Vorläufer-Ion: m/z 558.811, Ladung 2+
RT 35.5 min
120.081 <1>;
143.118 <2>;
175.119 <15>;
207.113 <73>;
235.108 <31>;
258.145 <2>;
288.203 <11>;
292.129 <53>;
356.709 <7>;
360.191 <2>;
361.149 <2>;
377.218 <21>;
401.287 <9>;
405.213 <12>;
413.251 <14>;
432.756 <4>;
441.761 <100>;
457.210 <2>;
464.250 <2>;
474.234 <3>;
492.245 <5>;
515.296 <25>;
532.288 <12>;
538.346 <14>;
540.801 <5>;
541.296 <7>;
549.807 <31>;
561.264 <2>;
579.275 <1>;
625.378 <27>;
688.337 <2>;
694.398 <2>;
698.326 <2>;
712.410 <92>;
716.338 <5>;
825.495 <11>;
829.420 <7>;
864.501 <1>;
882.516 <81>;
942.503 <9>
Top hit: SFGLSSHLIR, 0.99
PTMs: none; Backbone bonds with an ion: 9 of 9; Measured neutral mass: 1115.607 Da; Residues whose order the peaks leave open: none
Fragment ions:
120.081 <1> [Imm-F];
143.118 <2> [unassigned];
175.119 <15> [y1];
207.113 <73> [a2];
235.108 <31> [b2];
258.145 <2> [internal GLS];
288.203 <11> [y2];
292.129 <53> [b3];
356.709 <7> [y6++];
360.191 <2> [unassigned];
361.149 <2> [unassigned];
377.218 <21> [a4];
401.287 <9> [y3];
405.213 <12> [b4];
413.251 <14> [y7++];
432.756 <4> [y8-H2O++];
441.761 <100> [y8++];
457.210 <2> [unassigned];
464.250 <2> [a5];
474.234 <3> [b5-H2O];
492.245 <5> [b5];
515.296 <25> [y9++];
532.288 <12> [unassigned];
538.346 <14> [y4];
540.801 <5> [unassigned];
541.296 <7> [unassigned];
549.807 <31> [p-H2O++];
561.264 <2> [b6-H2O];
579.275 <1> [b6];
625.378 <27> [y5];
688.337 <2> [a7];
694.398 <2> [y6-H2O];
698.326 <2> [b7-H2O];
712.410 <92> [y6];
716.338 <5> [b7];
825.495 <11> [y7];
829.420 <7> [b8];
864.501 <1> [y8-H2O];
882.516 <81> [y8];
942.503 <9> [b9]

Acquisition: Experimental condition: run type: standard. Peptides were fragmented with HCD. Material: synthetic peptides.